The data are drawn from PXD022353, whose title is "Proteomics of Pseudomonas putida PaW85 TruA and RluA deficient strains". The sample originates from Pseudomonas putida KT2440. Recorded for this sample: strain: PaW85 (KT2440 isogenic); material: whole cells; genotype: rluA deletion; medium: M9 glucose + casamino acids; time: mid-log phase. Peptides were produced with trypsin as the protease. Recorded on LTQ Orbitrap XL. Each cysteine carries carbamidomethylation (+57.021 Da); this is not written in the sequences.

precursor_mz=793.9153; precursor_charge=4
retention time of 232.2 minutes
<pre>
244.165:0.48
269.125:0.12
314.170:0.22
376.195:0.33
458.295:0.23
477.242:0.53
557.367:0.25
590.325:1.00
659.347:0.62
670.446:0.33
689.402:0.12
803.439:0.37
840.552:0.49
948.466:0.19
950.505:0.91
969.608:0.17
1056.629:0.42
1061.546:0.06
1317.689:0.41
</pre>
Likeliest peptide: AKFMGPEGVGNDSISQIAKDASEGLLVTLPK, 0.50; AKFMGPEGVGNDSISQIAQNASEGLLVTLPK selected as M+1, 0.10
Matched peaks (first sequence):
<pre>
244.165:0.48 y2
269.125:0.12 none
314.170:0.22 none
376.195:0.33 none
458.295:0.23 y4
477.242:0.53 none
557.367:0.25 y5
590.325:1.00 none
659.347:0.62 none
670.446:0.33 y6
689.402:0.12 none
803.439:0.37 none
840.552:0.49 y8
948.466:0.19 none
950.505:0.91 none
969.608:0.17 y9
1056.629:0.42 y10
1061.546:0.06 none
1317.689:0.41 none
</pre>
Probable co-eluting peptide: LAEIYTEAGLPNGVFNVLTGSGR/3 at m/z 793.42, with b3 314.170, y4 376.195, y5 477.242, y6 590.325, y8 803.439, b9 948.466, y9 950.505, b10 1061.546, y13 1317.689